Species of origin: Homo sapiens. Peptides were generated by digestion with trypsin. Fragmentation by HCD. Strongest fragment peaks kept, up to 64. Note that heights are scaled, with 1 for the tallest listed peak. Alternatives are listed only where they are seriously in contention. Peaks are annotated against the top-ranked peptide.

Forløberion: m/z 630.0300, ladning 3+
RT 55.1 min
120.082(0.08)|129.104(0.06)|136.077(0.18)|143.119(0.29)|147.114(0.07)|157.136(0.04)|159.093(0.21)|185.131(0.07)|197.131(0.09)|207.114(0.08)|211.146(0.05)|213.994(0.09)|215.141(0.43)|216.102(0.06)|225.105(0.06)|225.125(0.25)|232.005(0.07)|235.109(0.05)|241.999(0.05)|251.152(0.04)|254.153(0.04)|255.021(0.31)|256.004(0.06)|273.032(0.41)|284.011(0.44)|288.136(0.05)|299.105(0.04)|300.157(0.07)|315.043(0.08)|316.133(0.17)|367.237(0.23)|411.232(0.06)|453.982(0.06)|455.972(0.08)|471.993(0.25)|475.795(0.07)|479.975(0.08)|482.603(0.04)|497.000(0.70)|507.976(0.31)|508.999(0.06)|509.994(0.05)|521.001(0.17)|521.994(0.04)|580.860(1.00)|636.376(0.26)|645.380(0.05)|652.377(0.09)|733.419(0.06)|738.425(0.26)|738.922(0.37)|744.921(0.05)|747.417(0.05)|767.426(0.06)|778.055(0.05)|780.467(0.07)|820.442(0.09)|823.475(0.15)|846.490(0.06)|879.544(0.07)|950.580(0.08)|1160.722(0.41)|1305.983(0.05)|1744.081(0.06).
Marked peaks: y1+ at 147.114, y3+ at 411.232, y5+ at 652.377, y6+ at 780.467, y7+ at 879.544, y8+ at 950.580, y8++ at 475.795, y10+ at 1160.722, y10++ at 580.860, y11++ at 645.380, y12++ at 738.425, y14++ at 823.475, b3+ at 300.157, y1-H2O+ at 129.104, y11-H2O++ at 636.376, b2-H2O+ at 225.125, a2+ at 215.141, imm Y at 136.077, imm W at 159.093, y12++ isotope at 738.922
Candidates, best first:
1. ELGIWEPLAVKLQTYK (confidence 0.99)
PTMs: none | Chemical formula: C90H142N20O24 | Calculated mass: 1887.0506 Da | Intensity explained: 44% | Taxon: Homo sapiens | Stretches of unproven order: E1-L2, P7-L8, L12-Q13, T14-Y15